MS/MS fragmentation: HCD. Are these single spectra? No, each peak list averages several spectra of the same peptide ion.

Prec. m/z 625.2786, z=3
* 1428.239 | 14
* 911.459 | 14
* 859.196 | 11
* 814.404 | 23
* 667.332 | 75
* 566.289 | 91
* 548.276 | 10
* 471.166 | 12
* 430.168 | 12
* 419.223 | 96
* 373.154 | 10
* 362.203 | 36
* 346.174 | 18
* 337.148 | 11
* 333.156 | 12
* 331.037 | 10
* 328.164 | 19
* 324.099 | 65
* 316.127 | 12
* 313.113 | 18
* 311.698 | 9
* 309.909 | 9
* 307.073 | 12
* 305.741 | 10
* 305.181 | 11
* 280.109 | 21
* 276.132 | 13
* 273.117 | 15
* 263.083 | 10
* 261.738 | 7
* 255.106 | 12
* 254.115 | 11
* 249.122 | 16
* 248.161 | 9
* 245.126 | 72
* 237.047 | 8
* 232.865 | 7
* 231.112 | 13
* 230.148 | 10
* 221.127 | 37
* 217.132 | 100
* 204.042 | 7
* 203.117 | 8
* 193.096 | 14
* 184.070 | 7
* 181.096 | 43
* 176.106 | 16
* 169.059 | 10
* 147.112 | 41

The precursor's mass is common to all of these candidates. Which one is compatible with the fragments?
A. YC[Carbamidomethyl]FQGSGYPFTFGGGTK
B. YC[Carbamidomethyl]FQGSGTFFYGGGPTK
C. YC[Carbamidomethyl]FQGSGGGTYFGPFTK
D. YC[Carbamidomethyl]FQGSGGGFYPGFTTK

A = YC[Carbamidomethyl]FQGSGYPFTFGGGTK. Matched b and y ions stand at 11 for A, 5 for B, 5 for C and 5 for D.

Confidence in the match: confident
What each peak is: 147.112 [y(1)] | 217.132 [internal PF-28] | 221.127 [internal FT-28] | 230.148 [y(2)-18] | 231.112 [internal FT-18] | 245.126 [internal PF] | 248.161 [y(2)] | 249.122 [internal FT] | 255.106 [internal QGS-18] | 273.117 [internal QGS] | 276.132 [internal FQ] | 305.181 [y(3)] | 324.099 [b(2)] | 328.164 [internal PFT-18] | 333.156 [internal FQG] | 346.174 [internal PFT] | 362.203 [y(4)] | 419.223 [y(5)] | 471.166 [b(3)] | 548.276 [y(6)-18] | 566.289 [y(6)] | 667.332 [y(7)] | 814.404 [y(8)] | 911.459 [y(9)]